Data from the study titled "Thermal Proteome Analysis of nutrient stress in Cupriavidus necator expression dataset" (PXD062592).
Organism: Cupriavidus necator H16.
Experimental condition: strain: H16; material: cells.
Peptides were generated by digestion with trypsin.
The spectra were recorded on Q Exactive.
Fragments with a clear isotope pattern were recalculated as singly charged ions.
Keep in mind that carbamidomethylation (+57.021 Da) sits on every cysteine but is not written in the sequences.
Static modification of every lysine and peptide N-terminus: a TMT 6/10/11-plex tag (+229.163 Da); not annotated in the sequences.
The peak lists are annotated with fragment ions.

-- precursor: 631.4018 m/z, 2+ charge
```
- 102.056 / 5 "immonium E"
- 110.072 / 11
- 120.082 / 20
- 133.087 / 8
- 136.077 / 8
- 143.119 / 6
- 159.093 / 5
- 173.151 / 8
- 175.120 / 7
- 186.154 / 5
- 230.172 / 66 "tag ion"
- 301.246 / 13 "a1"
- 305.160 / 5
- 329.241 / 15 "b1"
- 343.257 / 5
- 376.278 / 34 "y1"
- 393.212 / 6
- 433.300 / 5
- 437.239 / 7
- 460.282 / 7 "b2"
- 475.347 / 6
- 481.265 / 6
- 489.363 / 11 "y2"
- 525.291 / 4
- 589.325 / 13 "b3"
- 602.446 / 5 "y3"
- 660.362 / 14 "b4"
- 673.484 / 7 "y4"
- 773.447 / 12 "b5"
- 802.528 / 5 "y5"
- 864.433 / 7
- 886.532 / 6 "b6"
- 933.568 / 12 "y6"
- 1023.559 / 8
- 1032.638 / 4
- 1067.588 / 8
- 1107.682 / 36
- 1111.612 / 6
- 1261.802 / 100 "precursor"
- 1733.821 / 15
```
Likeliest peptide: VMEALLK
P(correct): 99%
Molecular formula: C52[13C]8H106N10[15N]2O14S | Error: +0.7 ppm | Share of listed intensity explained: 61% | Cleavages seen: 6 of 6 | Organism: Cupriavidus necator | Measured neutral mass: 1260.789 Da | Specificity: one end was not made by the enzyme | Order not shown by the fragments: none